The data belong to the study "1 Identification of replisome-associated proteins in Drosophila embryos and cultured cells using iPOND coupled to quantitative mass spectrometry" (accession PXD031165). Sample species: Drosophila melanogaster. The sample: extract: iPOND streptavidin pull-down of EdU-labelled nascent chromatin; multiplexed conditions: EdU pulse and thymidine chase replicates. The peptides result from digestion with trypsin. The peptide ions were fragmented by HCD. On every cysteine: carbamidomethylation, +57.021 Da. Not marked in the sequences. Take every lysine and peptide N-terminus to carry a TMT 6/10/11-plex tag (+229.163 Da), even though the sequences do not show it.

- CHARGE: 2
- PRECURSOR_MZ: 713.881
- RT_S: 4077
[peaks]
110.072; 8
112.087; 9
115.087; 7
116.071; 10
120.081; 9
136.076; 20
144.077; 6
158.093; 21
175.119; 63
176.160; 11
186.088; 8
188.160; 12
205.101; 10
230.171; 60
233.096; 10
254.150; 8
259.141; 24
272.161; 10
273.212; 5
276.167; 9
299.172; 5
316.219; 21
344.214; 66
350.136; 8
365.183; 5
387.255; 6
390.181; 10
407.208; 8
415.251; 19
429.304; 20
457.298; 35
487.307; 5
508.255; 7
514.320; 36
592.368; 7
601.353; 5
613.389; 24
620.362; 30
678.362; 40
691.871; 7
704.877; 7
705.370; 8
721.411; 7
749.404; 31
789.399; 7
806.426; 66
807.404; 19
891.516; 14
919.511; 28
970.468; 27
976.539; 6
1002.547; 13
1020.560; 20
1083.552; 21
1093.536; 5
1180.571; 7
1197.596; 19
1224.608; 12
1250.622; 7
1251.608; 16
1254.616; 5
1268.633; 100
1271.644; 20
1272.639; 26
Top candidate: NLYEGLTMTR
Assignment confidence: 0.99
Other contenders: none found
Modified residues: only the fixed ones; Formula: C59[13C]4H104N15[15N]O19S; Calculated mass: 1425.7489 Da; Source protein: GrpE protein homolog, mitochondrial (Roe1, P48604); Residues: 136-145; Organism: Drosophila melanogaster; Order not fixed by the main ion series: none
Assigned peaks:
y1 +R: 175.119
y2 +T: 276.167
y3 +M: 407.208
y4 +T: 508.255
y6 +GL: 678.362
y7 +E: 807.404
y8 +Y: 970.468
y9 +L: 1083.552
b1 +N: 344.214
b2 +L: 457.298
b3 +Y: 620.362
b4 +E: 749.404
b5 +G: 806.426
b6 +L: 919.511
b7 +T: 1020.560
y1-NH3: 158.093
y2-NH3: 259.141
y3-NH3: 390.181
b5-NH3: 789.399
b7-H2O: 1002.547
a1: 316.219
a2: 429.304
a3: 592.368
a4: 721.411
a6: 891.516
prec-H2O++: 704.877
prec-NH3++: 705.370
int TM-CO: 205.101
int TM: 233.096
int GLT-H2O: 254.150
int GLT: 272.161
int YEG: 350.136
imm(R-NH3): 112.087
imm(Y): 136.076
tag ion: 230.171